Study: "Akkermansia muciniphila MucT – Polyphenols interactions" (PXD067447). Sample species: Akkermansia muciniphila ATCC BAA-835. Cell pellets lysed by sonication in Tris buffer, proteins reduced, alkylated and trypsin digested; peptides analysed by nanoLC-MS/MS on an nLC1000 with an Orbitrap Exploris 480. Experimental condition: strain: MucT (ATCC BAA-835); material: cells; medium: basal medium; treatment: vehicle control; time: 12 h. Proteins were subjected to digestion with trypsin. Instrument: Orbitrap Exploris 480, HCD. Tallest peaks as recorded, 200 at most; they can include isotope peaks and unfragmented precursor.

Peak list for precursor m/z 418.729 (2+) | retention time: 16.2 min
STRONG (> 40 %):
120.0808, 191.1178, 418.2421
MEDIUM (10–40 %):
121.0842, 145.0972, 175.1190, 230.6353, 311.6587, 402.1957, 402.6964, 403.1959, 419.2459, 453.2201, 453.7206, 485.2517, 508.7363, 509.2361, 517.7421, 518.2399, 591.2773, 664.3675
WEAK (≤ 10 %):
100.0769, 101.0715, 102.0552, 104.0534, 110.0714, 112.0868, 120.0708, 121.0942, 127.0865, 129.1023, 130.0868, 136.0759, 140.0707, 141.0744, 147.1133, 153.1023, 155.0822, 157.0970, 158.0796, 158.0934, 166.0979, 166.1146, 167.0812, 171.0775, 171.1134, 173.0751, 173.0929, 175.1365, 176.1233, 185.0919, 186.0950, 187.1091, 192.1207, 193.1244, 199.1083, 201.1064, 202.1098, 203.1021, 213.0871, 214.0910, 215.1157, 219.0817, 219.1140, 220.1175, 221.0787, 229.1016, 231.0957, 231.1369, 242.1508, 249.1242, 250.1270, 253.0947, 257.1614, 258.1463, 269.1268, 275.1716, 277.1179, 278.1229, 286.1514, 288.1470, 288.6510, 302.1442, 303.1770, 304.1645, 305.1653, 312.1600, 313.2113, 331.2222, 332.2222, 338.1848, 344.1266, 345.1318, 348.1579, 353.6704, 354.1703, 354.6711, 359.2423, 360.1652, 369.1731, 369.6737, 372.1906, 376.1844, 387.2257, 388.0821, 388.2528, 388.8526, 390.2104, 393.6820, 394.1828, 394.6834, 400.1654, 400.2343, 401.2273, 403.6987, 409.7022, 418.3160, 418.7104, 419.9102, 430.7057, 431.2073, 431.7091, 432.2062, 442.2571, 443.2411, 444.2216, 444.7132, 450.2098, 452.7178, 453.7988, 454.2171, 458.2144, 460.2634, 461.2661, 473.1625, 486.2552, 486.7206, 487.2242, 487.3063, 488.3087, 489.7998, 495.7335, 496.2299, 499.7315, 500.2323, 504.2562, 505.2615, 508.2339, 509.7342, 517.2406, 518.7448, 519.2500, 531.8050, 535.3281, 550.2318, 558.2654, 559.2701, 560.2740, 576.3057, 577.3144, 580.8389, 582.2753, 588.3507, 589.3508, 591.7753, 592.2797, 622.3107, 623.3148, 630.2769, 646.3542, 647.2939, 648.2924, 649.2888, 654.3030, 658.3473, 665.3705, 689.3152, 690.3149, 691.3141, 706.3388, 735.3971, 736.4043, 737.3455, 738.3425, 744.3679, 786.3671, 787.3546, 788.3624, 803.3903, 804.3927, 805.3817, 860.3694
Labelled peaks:
mz,ion
147.11,y1 +K
275.17,y2 +Q
388.25,y3 +L
535.33,y4 +F
664.37,y5 +E
735.40,y6 +A
173.09,b2 +TA
129.10,y1-H2O
130.09,y1-NH3
257.16,y2-H2O
258.15,y2-NH3
646.35,y5-H2O
155.08,b2-H2O
145.10,a2
348.16,int(AEF)
101.07,immonium Q
102.06,immonium E
120.08,immonium F
121.08,immonium F isotope
665.37,y5 isotope
736.40,y6 isotope
Top candidate: TAEFLQK
Confidence: 99%
Mods: none
Chemical formula: C38H61N9O12
Calculated monoisotopic mass: 835.4440 Da
Explained intensity: 19%
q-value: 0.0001
Taxon: Akkermansia muciniphila
Order taken from the database: none